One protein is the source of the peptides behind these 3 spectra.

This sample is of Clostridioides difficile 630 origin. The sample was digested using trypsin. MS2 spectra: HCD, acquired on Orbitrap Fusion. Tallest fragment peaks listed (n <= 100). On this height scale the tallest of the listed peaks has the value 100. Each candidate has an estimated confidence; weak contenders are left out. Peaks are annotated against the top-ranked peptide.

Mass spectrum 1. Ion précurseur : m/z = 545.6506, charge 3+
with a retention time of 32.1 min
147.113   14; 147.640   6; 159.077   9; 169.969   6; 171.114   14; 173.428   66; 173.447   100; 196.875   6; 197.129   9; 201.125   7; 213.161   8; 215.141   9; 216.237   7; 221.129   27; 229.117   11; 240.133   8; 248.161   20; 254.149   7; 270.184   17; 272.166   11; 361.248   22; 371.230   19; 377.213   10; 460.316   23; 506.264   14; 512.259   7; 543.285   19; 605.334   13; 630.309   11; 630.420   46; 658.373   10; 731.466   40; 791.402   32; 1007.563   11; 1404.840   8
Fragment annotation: 630.420 y6, 731.466 y7, 791.402 b7, 221.129 a2, 460.316 y4, 361.248 y3, 248.161 y2, 371.230 internal TGIV, 270.184 internal GIV, 171.114 internal VA, 506.264 b4, 147.113 y1, 605.334 b5, 229.117 internal EV, 377.213 b3, 215.141 internal IT, 159.077 internal TG, 197.129 internal IT-H2O, 213.161 internal IV, 201.125 internal EV-CO
Top candidate: TFKEVADITGIVLTK
Conf.: 99%

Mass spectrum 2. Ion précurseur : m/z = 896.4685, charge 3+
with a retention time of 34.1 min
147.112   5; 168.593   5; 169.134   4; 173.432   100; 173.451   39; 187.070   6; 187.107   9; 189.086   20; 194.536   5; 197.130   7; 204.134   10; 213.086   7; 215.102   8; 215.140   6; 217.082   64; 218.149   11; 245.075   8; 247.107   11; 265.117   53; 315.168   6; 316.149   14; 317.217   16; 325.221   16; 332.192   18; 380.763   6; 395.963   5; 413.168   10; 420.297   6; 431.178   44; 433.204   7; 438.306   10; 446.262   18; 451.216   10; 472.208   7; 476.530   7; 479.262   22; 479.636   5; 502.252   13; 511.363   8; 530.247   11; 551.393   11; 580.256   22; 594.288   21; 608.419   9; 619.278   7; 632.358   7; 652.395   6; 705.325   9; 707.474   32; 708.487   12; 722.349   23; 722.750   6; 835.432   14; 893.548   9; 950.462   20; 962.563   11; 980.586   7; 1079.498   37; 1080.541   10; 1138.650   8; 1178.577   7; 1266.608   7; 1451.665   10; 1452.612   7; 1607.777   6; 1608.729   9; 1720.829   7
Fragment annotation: 217.082 b2, 431.178 b4, 1079.498 y9, 722.349 y6, 479.262 y4, 594.288 y5, 950.462 y8, 189.086 a2, 332.192 y3, 325.221 internal PVK, 316.149 b3, 835.432 y7, 502.252 a5, 218.149 y2, 551.393 internal PVKLI, 530.247 b5, 413.168 b4-H2O, 1451.665 y13, 438.306 internal PVKL, 705.325 y6-NH3, 1178.577 y10, 1720.829 y16, 315.168 y3-NH3, 1607.777 y15, 147.112 y1
Top candidate: SEVDVPVKLIGVGESVEDLQDFNAK
Conf.: 99%

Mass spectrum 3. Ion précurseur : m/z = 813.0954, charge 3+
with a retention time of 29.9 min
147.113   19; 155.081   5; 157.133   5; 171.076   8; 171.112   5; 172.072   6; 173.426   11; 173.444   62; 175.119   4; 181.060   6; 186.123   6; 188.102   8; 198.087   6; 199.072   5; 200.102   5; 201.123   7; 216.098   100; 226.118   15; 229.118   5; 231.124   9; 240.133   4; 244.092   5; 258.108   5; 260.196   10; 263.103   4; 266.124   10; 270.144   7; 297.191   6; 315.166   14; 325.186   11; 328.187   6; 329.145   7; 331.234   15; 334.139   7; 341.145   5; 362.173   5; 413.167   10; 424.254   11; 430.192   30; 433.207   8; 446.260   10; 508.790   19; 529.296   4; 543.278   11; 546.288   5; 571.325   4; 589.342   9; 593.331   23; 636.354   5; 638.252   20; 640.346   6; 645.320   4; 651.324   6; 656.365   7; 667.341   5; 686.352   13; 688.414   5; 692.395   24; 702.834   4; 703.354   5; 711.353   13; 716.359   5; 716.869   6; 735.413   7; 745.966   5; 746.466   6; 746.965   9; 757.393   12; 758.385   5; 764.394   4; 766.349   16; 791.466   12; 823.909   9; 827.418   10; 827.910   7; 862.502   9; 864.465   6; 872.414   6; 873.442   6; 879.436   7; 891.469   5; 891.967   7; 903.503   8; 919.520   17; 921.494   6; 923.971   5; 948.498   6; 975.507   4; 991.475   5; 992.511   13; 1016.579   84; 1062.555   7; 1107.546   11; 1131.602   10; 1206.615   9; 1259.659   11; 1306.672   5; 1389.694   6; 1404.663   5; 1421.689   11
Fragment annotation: 216.098 b2, 1016.579 y10, 430.192 b4, 692.395 y6, 593.331 y5, 508.790 y10++, 147.113 y1, 919.520 y9, 226.118 internal PGA, 331.234 y3, 315.166 b3, 711.353 b13++, 791.466 y7, 325.186 internal PGAV, 543.278 b5, 424.254 internal PGAVV, 1421.689 b13, 1259.659 y13, 260.196 y2, 446.260 y4, 413.167 b4-NH3, 1131.602 y11, 266.124 internal HQ, 827.418 y16++, 862.502 y8, 823.909 b16++, 903.503 b8-H2O, 188.102 a2, 433.207 internal VFDA, 334.139 internal FDA, 891.967 y17++ 13C, 201.123 internal DI-CO, 656.365 b6, 329.145 internal NVD, 873.442 b17++, 328.187 internal VDI, 198.087 b2-H2O, 244.092 internal GAD, 155.081 internal PG, 362.173 internal VFD, 1306.672 b12, 1404.663 b13-NH3, 199.072 b2-NH3, 229.118 internal DI, 341.145 internal GADP, 891.469 y17++, 171.112 internal AV, 258.108 internal QE, 645.320 b12-NH3++, 702.834 b13-NH3++, 571.325 internal PGAVVF, 263.103 internal FD
Top candidate: TNVDIIKHQEGADPGAVVFDAIK
Conf.: 99%

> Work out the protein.
Signal recognition particle receptor FtsY (ftsY, Q18BB1).

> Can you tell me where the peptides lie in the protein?
TNVDIIKHQEGADPGAVVFDAIK (278-300), TFKEVADITGIVLTK (364-378), SEVDVPVKLIGVGESVEDLQDFNAK (393-417).

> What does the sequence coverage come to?
covered=63; length=426 residues; coverage=15%